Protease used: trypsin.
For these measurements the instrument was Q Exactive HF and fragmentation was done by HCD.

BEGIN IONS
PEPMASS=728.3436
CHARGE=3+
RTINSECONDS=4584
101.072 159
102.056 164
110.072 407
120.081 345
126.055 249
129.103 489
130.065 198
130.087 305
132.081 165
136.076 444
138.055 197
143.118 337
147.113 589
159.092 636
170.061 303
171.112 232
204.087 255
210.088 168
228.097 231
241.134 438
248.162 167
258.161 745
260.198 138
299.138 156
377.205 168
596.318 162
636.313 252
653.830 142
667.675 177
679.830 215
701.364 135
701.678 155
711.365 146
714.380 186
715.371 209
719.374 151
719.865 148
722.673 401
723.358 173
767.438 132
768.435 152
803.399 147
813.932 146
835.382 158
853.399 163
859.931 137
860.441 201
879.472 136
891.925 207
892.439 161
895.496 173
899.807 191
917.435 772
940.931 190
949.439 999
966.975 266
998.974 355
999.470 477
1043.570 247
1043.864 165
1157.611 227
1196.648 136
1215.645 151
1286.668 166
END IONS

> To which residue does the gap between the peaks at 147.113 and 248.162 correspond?
Gap 101.049: threonine (T), residue mass 101.048.

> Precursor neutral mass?
The m/z less the proton mass (1.00728), all multiplied by 3, is 2182.009 Da.

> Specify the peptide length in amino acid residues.
Peptide length = 17 residues.

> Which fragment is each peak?
y1 +K = 147.113 | y2 +T = 248.162 | y3 +E = 377.205 | y9++ = 596.318 | y10++ +D = 653.830 | y13++ +TM[+15.9949]D = 835.382 | y14++ +L = 891.925 | y15++ +D = 949.439 | y16++ +V = 998.974 | y1-H2O = 129.103 | y1-NH3 = 130.087 | y14-CH4SO++ = 859.931 | y15-CH4SO++ = 917.435 | y15-NH3++ = 940.931 | y16-CH4SO++ = 966.975 | a2 = 258.161 | parent-NH3+++ = 722.673 | imm E = 102.056 | imm W = 159.092 | y14-CH4SO++ 13C = 860.441 | y16++ 13C = 999.470

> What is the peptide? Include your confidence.
WVDLTM[+15.9949]DDIRRMEEETK (0.99)

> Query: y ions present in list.
y1, y2, y3, y9, y10, y13, y14, y15 and y16.